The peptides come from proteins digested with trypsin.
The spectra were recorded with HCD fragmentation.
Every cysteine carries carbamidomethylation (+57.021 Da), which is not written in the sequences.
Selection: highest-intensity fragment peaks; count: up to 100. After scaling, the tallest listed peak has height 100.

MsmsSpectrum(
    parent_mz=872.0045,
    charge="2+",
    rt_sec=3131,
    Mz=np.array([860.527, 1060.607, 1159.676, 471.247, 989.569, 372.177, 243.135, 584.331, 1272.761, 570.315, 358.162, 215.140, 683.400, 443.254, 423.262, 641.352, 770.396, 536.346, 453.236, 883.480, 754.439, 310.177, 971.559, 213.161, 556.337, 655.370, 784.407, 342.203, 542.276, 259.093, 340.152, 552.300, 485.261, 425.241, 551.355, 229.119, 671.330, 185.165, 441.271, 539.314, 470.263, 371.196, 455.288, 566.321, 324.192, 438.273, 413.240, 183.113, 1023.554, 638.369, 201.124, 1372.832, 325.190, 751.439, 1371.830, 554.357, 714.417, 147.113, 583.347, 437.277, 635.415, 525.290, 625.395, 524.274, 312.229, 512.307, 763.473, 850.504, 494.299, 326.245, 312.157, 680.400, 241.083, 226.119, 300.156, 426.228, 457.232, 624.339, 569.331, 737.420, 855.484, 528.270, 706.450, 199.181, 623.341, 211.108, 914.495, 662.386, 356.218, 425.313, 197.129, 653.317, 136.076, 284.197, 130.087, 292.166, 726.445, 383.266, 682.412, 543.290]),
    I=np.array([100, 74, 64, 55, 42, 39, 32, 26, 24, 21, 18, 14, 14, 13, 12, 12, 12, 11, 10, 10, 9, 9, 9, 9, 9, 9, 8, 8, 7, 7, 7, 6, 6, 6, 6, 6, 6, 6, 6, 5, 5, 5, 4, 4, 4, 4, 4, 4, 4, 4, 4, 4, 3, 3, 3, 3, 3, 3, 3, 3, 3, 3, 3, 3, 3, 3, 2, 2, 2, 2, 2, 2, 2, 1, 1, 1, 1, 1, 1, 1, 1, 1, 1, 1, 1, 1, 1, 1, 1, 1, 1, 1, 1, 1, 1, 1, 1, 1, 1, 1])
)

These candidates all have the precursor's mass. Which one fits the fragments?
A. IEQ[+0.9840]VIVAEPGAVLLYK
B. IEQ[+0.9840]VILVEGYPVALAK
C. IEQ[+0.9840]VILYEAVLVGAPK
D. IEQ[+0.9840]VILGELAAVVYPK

IEQ[+0.9840]VIVAEPGAVLLYK, listed as A.

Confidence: 99%
Marked peaks:
147.11	y1
310.18	y2
423.26	y3
536.35	y4
635.42	y5
706.45	y6
763.47	y7
860.53	y8
989.57	y9
1060.61	y10
1159.68	y11
1272.76	y12
1371.83	y13
243.14	b2
372.18	b3
471.25	b4
584.33	b5
683.40	b6
754.44	b7
883.48	b8
130.09	y1-17
292.17	y2-18
971.56	y9-18
453.24	b4-18
566.32	b5-18
215.14	a2
443.25	a4
556.34	a5
726.45	a7
855.48	a8
185.17	int(VI-28)
201.12	int(Q[+0.9840]V-28)
213.16	int(VI)
226.12	int(PGA)
229.12	int(Q[+0.9840]V)
241.08	int(EQ[+0.9840]-18)
259.09	int(EQ[+0.9840])
284.20	int(IVA)
300.16	int(VAE)
312.23	int(VIV)
325.19	int(PGAV)
326.25	int(VLL)
340.15	int(EQ[+0.9840]V-18)
342.20	int(Q[+0.9840]VI)
358.16	int(EQ[+0.9840]V)
383.27	int(VIVA)
413.24	int(IVAE)
438.27	int(PGAVL)
441.27	int(Q[+0.9840]VIV)
551.36	int(PGAVLL)
136.08	Imm-Y
1372.83	y13 iso1